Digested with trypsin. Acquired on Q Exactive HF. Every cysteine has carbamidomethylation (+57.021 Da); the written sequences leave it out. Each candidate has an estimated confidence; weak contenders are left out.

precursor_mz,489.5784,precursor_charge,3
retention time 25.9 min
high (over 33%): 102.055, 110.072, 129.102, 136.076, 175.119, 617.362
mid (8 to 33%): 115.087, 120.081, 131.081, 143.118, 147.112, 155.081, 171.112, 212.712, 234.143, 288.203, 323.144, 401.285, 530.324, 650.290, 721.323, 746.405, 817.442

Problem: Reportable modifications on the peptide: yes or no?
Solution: None.

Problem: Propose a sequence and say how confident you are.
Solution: AGHGPTEAESELIR
Assignment confidence: 99%
Competing matches: nothing close

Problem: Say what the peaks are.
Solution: 102.055: imm(E), 175.119: y1, 617.362: y5, 110.072: imm(H), 650.290: b7, 401.285: y3, 746.405: y6, 721.323: b8, 155.081: internal-GP, 288.203: y2, 530.324: y4, 817.442: y7, 323.144: b4

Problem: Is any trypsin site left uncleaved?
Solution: No.

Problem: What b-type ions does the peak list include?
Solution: b4, b7 and b8.